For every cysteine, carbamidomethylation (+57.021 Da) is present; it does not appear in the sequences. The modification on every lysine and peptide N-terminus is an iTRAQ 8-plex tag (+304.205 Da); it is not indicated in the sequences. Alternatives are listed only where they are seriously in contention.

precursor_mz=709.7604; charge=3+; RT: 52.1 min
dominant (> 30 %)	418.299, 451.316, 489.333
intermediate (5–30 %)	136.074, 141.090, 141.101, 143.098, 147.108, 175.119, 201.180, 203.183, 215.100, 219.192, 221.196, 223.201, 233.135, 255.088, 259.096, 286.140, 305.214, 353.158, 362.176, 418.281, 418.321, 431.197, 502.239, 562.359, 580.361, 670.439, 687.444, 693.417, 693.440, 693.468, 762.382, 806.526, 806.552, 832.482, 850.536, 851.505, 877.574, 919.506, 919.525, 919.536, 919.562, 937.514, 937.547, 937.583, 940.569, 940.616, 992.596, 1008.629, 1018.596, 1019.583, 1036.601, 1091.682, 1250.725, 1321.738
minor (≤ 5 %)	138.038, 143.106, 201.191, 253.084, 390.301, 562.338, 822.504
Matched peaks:
489.33: b2
451.32: y1
418.30: b1
580.36: y2
693.44: y3
136.07: imm. Y
919.53: b6-H2O
1036.60: b7
1018.60: b7-H2O
687.44: b4
305.21: cleaved tag
992.60: y6
286.14: int. VDA
937.51: b6
806.53: y4
832.48: b5-H2O
562.36: y2-H2O
877.57: y5
1091.68: y7
1321.74: b10
390.30: a1
What it could be:
  LAPTYSVVDAILEK, 99%
Molecular formula: C84[13C]14H163N21[15N]2O28
Precursor error: +6.8 ppm
Measured neutral mass: 2126.259 Da

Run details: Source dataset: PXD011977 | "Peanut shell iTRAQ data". Sample from Arachis hypogaea. Sample details: run type: fraction series; material: shell; extract: high-pH reversed-phase peptide fraction; itraq channels: mixed treatment conditions. The protease used was trypsin. Data were collected on TripleTOF 5600.